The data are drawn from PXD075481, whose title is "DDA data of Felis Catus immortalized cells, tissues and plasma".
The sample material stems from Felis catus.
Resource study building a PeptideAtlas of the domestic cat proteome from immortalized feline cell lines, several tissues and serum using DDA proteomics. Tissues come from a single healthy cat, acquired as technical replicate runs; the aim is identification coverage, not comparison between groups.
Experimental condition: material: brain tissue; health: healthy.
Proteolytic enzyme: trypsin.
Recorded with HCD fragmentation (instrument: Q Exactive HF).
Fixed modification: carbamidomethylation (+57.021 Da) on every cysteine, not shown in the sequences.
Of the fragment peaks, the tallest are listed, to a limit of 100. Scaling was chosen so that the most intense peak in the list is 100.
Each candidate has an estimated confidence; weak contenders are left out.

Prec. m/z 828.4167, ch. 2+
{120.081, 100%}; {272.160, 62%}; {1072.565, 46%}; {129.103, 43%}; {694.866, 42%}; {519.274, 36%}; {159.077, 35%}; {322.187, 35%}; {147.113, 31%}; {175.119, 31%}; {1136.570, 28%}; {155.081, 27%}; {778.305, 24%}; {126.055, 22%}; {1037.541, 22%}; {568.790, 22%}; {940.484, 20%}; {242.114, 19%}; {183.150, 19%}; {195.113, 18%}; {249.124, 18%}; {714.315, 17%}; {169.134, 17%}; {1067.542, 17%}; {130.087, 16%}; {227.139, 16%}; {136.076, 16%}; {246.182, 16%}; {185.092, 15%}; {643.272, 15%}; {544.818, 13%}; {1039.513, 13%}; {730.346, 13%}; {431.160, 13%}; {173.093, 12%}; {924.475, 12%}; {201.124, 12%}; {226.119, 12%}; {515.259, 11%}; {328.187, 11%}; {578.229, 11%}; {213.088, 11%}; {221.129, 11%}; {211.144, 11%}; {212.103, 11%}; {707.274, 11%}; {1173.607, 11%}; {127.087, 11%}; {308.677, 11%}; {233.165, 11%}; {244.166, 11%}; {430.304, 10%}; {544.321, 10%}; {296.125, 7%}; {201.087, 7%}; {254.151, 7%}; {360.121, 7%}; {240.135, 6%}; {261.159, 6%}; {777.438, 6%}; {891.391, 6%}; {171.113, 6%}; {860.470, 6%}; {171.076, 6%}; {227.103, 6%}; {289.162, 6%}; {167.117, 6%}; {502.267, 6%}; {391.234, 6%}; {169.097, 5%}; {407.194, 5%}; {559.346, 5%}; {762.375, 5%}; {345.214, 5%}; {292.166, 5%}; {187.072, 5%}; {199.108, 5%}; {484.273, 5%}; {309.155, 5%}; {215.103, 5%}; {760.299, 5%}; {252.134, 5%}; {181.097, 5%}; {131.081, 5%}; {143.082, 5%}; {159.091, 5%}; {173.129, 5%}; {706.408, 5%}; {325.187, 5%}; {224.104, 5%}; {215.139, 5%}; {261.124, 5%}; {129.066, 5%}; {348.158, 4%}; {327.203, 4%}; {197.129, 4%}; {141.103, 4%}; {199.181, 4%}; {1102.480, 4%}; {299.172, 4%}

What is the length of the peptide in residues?
Peptide length = 15 residues.

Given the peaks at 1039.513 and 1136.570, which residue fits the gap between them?
Spacing 97.057 -> proline (P), residue mass 97.053.

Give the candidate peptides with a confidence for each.
TGLFTPDM[Oxidation]AFEAIVK [almost certain]

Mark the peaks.
120.081: immonium F; 129.103: y1-H2O; 130.087: y1-NH3; 131.081: a2; 147.113: y1; 159.077: b2; 244.166: a3; 246.182: y2; 254.151: b3-H2O; 272.160: b3; 348.158: int AFE; 360.121: int PDM[Oxidation]; 430.304: y4; 431.160: int PDM[Oxidation]A; 502.267: b5-H2O; 559.346: y5; 568.790: y10 2+; 578.229: int PDM[Oxidation]AF; 706.408: y6; 707.274: int PDM[Oxidation]AFE; 777.438: y7; 924.475: y8; 1039.513: y9; 1072.565: y10-CH4SO; 1136.570: y10

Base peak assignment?
The peak at m/z 120.081 belongs to immonium F, i.e. the immonium ion of phenylalanine.